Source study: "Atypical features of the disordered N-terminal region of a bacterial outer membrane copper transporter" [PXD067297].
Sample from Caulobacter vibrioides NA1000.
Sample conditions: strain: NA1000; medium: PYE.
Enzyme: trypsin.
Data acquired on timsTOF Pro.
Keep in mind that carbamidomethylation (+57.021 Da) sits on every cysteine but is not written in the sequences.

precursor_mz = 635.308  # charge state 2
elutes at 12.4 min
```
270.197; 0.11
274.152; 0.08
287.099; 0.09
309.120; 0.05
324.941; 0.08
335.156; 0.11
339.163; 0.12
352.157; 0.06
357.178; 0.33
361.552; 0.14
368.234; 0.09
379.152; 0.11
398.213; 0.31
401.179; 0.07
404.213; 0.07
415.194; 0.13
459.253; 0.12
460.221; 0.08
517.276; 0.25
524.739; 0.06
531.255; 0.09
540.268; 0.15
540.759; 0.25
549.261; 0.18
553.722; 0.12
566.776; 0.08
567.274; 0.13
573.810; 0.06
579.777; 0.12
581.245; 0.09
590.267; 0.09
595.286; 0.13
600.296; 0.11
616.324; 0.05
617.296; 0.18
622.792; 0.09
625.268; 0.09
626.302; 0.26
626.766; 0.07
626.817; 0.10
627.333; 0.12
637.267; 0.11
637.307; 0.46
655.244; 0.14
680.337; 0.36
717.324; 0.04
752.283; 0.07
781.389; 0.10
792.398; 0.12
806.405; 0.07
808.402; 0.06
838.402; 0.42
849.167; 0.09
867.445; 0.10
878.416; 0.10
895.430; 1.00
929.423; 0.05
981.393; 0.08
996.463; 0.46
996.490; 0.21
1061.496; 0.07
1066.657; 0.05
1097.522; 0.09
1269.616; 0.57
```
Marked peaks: 517.276 [y4], 680.337 [y5], 781.389 [y6], 838.402 [y7], 895.430 [y8], 996.463 [y9], 1097.522 [y10], 549.261 [y10^2], 590.267 [b7], 401.179 [y3-NH3], 878.416 [y8-NH3], 540.268 [y10-H2O^2], 540.759 [y10-NH3^2], 357.178 [b4-H2O], 626.302 [prec-H2O^2]
Peptide: TATTGGTYVQDR (0.99)
Modifications: none | Elemental formula: C52H84N16O21 | Share of listed intensity explained: 42% | Bonds covered: 7 of 11 | Source protein: OAR protein (CCNA_00974, A0A0H3C6X0) | Observed mass: 1268.601 Da | Order not shown by the fragments: T1-A2, V9-R12